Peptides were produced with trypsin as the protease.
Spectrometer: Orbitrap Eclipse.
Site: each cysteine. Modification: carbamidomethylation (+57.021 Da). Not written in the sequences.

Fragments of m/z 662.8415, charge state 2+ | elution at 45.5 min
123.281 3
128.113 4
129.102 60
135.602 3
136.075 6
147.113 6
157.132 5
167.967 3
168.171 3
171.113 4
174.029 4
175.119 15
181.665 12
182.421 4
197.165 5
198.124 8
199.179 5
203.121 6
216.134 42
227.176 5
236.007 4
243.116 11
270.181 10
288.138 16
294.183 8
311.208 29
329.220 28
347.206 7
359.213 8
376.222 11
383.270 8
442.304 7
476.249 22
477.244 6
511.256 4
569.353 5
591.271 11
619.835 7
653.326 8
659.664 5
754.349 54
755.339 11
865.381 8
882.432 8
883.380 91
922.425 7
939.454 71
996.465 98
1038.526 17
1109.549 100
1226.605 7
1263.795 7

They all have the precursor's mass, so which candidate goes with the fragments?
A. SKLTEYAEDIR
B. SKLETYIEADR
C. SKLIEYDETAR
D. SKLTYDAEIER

Selected: C, SKLIEYDETAR. Matched b and y ions: 5 for A, 5 for B, 11 for C and 6 for D.

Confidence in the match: 99%
Annotated peaks: y9 = 1109.549, y8 = 996.465, y7 = 883.380, y6 = 754.349, b2 = 216.134, b3-H2O = 311.208, b3 = 329.220, y4 = 476.249, y1 = 175.119, y5 = 591.271, y7-H2O = 865.381, b2-H2O = 198.124, b4 = 442.304, y3 = 347.206, Imm-Y = 136.075, LI internal = 227.176, LI-CO internal = 199.179
Likely interfering peptide: VGMVGQTNYSAAK [z=2] - y1 = 147.113, b3 = 288.138, y4 = 376.222, y6 = 653.326, y8 = 882.432, y9 = 939.454, y10 = 1038.526